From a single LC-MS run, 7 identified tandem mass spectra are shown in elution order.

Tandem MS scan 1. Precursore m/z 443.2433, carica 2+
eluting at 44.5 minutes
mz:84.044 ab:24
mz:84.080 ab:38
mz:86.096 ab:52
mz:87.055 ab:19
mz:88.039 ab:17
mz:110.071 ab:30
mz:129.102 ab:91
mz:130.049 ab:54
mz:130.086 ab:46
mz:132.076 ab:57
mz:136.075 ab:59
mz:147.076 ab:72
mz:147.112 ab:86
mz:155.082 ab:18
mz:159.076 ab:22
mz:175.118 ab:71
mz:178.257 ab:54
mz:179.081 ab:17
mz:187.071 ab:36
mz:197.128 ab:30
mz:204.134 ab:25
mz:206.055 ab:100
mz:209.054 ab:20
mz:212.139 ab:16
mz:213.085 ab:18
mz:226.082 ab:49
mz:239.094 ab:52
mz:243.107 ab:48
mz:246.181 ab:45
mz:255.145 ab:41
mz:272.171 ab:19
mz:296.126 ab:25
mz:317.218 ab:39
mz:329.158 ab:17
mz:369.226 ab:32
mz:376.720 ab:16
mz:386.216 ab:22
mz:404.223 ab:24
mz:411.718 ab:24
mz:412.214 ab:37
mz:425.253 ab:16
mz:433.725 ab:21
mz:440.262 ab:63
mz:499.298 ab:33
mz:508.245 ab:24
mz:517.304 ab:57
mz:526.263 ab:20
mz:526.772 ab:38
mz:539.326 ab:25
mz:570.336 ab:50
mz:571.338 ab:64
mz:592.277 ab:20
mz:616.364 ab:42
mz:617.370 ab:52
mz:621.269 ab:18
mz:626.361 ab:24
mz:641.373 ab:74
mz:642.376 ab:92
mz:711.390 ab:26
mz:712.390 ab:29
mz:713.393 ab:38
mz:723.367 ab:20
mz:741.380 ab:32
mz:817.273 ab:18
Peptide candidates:
1. ATSSVAPPR, probability 0.90
Modified residues: none
Chemical formula: C37H64N12O13
Share of listed intensity explained: 13%
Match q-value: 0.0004
Stretches of unproven order: A1-T2
Annotated peaks: {"y1": 175.118, "y2": 272.171, "y3": 369.226, "y4": 440.262, "y5": 539.326, "y6": 626.361, "y7": 713.393, "y2-NH3": 255.145, "b2-H2O": 155.082}

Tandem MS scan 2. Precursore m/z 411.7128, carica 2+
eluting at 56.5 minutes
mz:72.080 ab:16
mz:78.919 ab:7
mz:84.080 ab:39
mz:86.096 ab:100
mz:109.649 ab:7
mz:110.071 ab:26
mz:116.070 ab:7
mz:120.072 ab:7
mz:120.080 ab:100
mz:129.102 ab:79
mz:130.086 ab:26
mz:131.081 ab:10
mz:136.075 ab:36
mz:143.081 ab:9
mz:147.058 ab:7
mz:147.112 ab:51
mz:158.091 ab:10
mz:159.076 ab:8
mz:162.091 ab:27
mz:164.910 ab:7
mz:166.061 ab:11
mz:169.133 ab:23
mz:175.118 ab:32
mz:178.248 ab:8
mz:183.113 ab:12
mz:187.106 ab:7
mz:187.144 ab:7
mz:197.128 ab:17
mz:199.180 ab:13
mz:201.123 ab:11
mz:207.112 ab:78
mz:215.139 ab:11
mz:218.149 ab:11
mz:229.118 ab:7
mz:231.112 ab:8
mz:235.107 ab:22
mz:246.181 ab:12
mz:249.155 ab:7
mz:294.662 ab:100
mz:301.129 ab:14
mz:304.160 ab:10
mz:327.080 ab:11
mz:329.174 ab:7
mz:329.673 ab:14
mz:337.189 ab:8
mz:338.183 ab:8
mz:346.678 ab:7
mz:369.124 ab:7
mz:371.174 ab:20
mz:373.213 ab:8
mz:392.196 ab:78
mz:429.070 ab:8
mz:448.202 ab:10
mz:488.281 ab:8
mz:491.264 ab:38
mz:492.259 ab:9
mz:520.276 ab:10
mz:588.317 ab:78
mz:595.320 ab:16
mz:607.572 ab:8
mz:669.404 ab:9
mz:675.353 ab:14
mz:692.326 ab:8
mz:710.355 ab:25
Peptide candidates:
1. FSPVC[+71.0371]AK, probability 0.90
Annotated peaks: {"y1": 147.112, "y2": 218.149, "y3": 392.196, "y4": 491.264, "y5": 588.317, "y5++": 294.662, "y6": 675.353, "b2": 235.107, "y1-H2O": 129.102, "y1-NH3": 130.086, "y2-NH3": 201.123, "y6-H2O++": 329.174, "a2": 207.112, "internal PV-CO": 169.133, "internal PV": 197.128, "internal PVC[+71.0371]": 371.174, "imm(V)": 72.080, "imm(K-NH3)": 84.080, "imm(F)": 120.080}

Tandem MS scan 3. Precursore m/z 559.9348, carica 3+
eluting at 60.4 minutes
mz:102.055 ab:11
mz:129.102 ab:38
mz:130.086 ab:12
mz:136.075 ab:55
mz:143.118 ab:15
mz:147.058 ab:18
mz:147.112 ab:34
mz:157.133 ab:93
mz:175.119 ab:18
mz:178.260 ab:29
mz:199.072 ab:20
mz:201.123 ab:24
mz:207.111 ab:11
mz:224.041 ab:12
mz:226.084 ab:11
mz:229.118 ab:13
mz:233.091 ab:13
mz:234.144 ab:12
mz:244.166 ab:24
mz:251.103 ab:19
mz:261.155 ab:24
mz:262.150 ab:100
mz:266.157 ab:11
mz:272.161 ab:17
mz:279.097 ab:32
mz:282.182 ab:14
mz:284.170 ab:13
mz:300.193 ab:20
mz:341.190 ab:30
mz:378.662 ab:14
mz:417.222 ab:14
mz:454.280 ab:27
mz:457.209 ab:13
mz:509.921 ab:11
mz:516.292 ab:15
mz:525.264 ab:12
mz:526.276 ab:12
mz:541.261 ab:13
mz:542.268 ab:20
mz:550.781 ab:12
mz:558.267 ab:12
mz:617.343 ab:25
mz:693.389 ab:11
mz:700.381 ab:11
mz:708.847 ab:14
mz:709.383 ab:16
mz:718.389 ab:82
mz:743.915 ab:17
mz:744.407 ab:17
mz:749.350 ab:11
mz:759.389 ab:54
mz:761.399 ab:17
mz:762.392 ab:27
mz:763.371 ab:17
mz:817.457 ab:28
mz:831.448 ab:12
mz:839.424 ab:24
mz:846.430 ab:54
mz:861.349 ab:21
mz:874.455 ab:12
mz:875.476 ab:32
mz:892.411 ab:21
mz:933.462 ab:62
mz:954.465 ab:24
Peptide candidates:
1. TPNSGTC[+71.0371]EVTYIGHK, probability 0.90
Annotated peaks: {"y1": 147.112, "y2": 284.170, "y3": 341.190, "y4": 454.280, "y5": 617.343, "y6": 718.389, "y7": 817.457, "b5": 457.209, "b8": 861.349, "y1-H2O": 129.102, "y1-NH3": 130.086, "y6-H2O": 700.381, "imm(E)": 102.055, "imm(Y)": 136.075}

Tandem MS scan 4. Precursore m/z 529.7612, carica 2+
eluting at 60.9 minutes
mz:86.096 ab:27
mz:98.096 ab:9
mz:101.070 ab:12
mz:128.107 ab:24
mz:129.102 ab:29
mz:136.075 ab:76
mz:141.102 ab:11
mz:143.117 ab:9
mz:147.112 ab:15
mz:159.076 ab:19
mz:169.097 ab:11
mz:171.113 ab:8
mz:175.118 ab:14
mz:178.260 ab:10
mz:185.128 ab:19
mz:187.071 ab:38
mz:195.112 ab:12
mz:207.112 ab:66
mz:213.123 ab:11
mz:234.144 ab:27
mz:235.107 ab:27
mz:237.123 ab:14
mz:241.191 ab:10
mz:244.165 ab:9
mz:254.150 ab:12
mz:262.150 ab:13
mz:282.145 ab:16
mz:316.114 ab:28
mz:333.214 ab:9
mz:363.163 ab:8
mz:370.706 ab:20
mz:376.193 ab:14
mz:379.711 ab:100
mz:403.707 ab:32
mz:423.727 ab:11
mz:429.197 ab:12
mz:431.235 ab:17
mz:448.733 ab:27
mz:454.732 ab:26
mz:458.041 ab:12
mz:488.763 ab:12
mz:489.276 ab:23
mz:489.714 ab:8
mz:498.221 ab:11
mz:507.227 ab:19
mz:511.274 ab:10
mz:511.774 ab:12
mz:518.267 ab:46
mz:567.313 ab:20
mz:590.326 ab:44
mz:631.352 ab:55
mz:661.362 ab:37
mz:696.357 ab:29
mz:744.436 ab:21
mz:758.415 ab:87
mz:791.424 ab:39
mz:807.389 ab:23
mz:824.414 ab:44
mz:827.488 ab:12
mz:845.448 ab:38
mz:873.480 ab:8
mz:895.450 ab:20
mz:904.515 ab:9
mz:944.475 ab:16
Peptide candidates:
1. YAQESFVSK, probability 0.99
Modified residues: none
Chemical formula: C48H71N11O16
Share of listed intensity explained: 29%
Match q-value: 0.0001
Stretches of unproven order: S5-F6
Annotated peaks: {"y1": 147.112, "y2": 234.144, "y3": 333.214, "y5": 567.313, "y6": 696.357, "y7": 824.414, "y8": 895.450, "b2": 235.107, "b3": 363.163, "y1-H2O": 129.102, "y7-NH3": 807.389, "y7-H2O++": 403.707, "a2": 207.112, "imm(Q)": 101.070, "imm(Y)": 136.075}

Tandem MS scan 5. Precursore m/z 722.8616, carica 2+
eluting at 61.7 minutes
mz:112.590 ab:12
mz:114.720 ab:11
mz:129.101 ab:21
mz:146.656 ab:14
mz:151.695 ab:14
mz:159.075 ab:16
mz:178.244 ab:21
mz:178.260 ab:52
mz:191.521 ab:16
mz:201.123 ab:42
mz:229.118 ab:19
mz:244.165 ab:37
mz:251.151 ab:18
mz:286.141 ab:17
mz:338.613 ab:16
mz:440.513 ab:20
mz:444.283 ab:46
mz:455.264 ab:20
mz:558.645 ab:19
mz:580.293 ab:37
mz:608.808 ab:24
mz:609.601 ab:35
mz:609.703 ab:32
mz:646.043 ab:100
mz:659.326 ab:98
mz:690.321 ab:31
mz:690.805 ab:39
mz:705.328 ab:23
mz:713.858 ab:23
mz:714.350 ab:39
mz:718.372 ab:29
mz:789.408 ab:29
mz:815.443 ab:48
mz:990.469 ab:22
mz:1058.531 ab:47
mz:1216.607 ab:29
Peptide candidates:
1. DLGTNEGFRPNPK, probability 0.99
Modified residues: none
Chemical formula: C62H97N19O21
Share of listed intensity explained: 38%
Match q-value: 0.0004
Stretches of unproven order: D1-L2, N5-E6, G7-R9, P10-N11, P12-K13
Annotated peaks: {"y2": 244.165, "y4": 455.264, "y7": 815.443, "y9": 1058.531, "y10++": 580.293, "y11": 1216.607, "y11++": 608.808, "b2": 229.118, "b3": 286.141, "b9": 990.469, "y1-H2O": 129.101, "a2": 201.123, "precursor-H2O++": 713.858, "precursor-NH3++": 714.350}

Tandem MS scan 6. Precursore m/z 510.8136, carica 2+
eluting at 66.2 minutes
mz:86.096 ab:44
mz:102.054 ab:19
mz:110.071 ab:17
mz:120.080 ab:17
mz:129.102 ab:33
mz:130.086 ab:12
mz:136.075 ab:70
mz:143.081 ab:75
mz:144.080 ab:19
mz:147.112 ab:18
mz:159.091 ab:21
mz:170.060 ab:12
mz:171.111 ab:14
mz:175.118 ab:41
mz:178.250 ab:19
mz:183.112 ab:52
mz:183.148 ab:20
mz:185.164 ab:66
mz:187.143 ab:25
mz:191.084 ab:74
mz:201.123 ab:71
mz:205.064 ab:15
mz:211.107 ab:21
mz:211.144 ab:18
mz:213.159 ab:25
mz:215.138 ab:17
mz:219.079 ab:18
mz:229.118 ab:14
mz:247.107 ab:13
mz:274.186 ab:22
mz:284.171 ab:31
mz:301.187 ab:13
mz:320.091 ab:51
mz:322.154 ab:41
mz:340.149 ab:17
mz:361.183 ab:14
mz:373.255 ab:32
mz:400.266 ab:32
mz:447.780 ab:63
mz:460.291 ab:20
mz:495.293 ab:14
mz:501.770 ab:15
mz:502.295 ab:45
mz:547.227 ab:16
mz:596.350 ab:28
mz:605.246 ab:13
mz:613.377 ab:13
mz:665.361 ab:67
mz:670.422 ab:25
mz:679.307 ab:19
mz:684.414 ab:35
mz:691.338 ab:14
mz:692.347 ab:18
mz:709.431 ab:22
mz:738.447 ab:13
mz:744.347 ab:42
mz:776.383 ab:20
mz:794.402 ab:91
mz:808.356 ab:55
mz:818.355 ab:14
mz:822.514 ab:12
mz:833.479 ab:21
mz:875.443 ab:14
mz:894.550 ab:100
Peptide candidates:
1. TPLLAIQHK, probability 0.90
Modified residues: none
Chemical formula: C47H81N13O12
Share of listed intensity explained: 15%
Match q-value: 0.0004
Stretches of unproven order: A5-Q7
Annotated peaks: {"y1": 147.112, "y2": 284.171, "y5": 596.350, "y6": 709.431, "y7": 822.514, "y8++": 460.291, "y1-H2O": 129.102, "y1-NH3": 130.086, "a2": 171.111, "precursor-NH3++": 502.295, "imm(L/I)": 86.096, "imm(H)": 110.071}

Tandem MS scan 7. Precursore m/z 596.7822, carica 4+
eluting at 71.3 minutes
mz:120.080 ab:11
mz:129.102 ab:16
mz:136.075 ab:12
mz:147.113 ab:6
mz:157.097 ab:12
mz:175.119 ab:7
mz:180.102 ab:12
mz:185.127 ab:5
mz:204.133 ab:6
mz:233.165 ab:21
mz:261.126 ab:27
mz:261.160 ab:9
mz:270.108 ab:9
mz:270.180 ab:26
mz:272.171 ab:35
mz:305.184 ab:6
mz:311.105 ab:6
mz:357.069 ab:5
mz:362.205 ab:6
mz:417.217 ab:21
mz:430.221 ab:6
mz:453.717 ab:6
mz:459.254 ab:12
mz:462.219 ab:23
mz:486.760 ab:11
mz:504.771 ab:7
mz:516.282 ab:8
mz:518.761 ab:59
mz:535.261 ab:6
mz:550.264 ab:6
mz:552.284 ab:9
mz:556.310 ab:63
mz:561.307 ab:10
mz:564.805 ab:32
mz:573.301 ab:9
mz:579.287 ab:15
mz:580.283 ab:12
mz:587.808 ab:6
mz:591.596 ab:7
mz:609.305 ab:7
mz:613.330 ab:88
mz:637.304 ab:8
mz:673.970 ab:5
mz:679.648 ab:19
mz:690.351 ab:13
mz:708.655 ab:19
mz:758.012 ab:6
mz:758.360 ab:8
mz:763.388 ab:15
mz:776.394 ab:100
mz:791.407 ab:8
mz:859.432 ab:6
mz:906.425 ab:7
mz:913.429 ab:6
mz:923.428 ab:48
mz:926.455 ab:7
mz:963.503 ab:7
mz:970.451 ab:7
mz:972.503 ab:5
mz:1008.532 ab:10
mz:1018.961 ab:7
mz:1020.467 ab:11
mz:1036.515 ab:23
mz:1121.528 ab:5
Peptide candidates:
1. IFSPDSEKDMLTNSEEGSNKR, probability 0.90
Modified residues: none
Chemical formula: C98H158N28O39S
Share of listed intensity explained: 14%
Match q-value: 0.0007
Stretches of unproven order: I1-F2, P4-L11, S14-E15, G17-K20
Annotated peaks: {"y1": 175.119, "y5": 561.307, "y6": 690.351, "y8": 906.425, "y8++": 453.717, "y9": 1020.467, "y10": 1121.528, "y18++": 1018.961, "y18+++": 679.648, "y19+++": 708.655, "b2": 261.160, "a2": 233.165, "imm(F)": 120.080}

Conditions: The sample: organism: Saccharomyces cerevisiae. Protein cleavage by trypsin. The spectra were recorded with HCD fragmentation.